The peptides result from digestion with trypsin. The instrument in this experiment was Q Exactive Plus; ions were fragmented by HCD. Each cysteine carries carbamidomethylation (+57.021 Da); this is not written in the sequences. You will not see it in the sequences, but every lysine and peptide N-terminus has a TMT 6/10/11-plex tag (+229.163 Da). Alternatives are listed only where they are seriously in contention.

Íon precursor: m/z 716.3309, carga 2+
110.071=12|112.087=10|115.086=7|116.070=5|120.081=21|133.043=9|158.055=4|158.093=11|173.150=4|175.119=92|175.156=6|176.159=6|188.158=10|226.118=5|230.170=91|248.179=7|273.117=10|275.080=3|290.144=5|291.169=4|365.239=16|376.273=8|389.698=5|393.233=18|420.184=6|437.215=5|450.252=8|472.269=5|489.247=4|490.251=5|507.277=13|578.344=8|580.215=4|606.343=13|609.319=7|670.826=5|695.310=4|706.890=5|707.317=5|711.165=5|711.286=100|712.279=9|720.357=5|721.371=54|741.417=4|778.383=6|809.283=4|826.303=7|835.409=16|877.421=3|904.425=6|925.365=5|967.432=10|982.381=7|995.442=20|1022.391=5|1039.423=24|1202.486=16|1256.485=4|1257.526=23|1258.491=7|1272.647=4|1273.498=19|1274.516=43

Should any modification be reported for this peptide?
No, there is none to report.

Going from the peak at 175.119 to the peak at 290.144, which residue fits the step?
Measured gap 115.025 versus residue mass 115.027: a match to aspartate (D).

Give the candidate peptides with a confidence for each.
YGGVDGGCFDR 99%

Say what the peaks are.
112.087 R-NH3 immonium | 120.081 F immonium | 133.043 C(cam) immonium | 158.093 y1-NH3 | 175.119 y1 | 230.170 cleaved tag | 273.117 y2-NH3 | 275.080 internal-GGC | 290.144 y2 | 365.239 a1 | 393.233 b1 | 420.184 y3-NH3 | 437.215 y3 | 450.252 b2 | 507.277 b3 | 580.215 y4-NH3 | 606.343 b4 | 707.317 precursor-H2O++ | 711.286 y6 | 721.371 b5 | 778.383 b6 | 809.283 y7-NH3 | 826.303 y7 | 835.409 b7 | 925.365 y8 | 995.442 b8 | 1022.391 y10-NH3 | 1039.423 y10 | 1257.526 b10

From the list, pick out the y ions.
y1, y2, y3, y6, y7, y8 and y10.

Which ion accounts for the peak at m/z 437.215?
Identity of m/z 437.215: y3 - the last 3 residues (FDR), charge 1+.